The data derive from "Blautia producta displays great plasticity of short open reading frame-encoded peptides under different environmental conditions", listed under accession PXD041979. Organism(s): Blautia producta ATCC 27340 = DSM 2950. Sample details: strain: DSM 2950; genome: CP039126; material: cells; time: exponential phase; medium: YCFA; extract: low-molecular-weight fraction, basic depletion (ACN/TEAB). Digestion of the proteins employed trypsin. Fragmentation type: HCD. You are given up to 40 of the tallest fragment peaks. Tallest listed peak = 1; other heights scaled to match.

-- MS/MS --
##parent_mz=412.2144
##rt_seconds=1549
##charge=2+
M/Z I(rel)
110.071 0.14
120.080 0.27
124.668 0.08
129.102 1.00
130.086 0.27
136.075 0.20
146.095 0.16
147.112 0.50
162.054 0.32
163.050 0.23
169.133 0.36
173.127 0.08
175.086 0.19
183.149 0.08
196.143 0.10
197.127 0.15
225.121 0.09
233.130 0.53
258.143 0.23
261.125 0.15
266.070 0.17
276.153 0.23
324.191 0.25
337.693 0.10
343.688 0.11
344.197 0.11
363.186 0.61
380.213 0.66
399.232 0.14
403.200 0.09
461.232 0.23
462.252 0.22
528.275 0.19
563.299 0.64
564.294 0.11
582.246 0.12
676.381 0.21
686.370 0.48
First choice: M[Oxidation]LTVSEK
Certainty: secure
Modified residues: oxidation on M1; Elemental formula: C34H62N8O13S; Calculated monoisotopic mass: 822.4157 Da; Error: -1.8 ppm; Species: Blautia producta
Fragment annotation:
129.10  y1-H2O
380.21  p-CH4SO^2
563.30  y5
363.19  y3
233.13  a2
147.11  y1
130.09  y1-NH3
258.14  y2-H2O
276.15  y2
462.25  y4
676.38  y6
197.13  b2-CH4SO
261.13  b2